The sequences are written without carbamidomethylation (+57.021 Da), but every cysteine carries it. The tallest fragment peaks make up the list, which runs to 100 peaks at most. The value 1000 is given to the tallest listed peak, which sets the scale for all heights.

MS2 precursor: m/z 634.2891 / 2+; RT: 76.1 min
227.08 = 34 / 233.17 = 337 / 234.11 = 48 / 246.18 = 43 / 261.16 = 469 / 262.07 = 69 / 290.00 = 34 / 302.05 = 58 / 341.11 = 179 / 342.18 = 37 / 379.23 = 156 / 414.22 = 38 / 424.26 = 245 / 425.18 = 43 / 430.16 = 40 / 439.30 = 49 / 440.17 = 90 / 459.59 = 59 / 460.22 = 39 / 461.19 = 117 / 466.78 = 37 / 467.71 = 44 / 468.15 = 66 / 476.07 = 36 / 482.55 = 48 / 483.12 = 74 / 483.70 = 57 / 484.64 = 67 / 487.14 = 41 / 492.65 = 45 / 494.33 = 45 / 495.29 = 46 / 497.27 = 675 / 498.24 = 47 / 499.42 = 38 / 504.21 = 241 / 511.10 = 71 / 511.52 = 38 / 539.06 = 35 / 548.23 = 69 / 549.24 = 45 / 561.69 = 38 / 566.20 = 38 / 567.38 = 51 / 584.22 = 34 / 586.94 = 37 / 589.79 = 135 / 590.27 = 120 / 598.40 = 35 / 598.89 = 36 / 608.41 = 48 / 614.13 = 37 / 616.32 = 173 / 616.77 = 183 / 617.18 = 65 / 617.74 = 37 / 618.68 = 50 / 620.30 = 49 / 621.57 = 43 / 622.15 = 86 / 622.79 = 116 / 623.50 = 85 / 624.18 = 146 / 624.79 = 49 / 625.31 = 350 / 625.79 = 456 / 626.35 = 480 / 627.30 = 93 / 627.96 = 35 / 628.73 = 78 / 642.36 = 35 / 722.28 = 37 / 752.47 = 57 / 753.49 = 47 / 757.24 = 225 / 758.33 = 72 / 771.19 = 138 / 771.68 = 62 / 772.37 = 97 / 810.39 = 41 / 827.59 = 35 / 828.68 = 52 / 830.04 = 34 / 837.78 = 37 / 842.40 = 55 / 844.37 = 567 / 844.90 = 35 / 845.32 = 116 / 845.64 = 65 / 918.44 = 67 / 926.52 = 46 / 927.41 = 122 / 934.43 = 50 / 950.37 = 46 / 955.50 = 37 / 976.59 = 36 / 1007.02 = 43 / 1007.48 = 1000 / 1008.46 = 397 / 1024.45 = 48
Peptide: FLYSMEGVNHA (confidence 99%)
Modified residues: none | Elemental formula: C57H82N14O17S | Calculated mass: 1266.5703 Da | Precursor mass error: -5.3 ppm | Bonds covered: 9 of 10 | Protein match: Ribulose bisphosphate carboxylase large chain (rbcL, Q9GFX2) | Species: Prymnesium parvum | Precursor neutral mass: 1266.564 Da | Order not shown by the fragments: F1-L2
Matched peaks: y2 = 227.08 | a2 = 233.17 | b2 = 261.16 | y3 = 341.11 | y7++ = 379.23 | b3 = 424.26 | b3 iso1 = 425.18 | y4 = 440.17 | y5 = 497.27 | y5 iso1 = 498.24 | y9++ = 504.21 | b10++ = 589.79 | p-H2O++ = 625.31 | y6 = 626.35 | y6 iso1 = 627.30 | b5 = 642.36 | y7 = 757.24 | y7 iso1 = 758.33 | b7-H2O = 810.39 | y8 = 844.37 | b8 = 927.41 | y9 = 1007.48 | y9 iso1 = 1008.46 | b9-NH3 = 1024.45

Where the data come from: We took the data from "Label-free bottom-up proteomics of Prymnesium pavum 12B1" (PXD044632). The sample was prepared from Prymnesium parvum. Experimental condition: strain: 12B1; material: lyophilized cell pellet; extract: tryptic peptides (urea/SDS lysate). Digestion was done with trypsin. Note that the data were acquired on Orbitrap Fusion with CID fragmentation. Fragment m/z values are accurate only to about 0.5.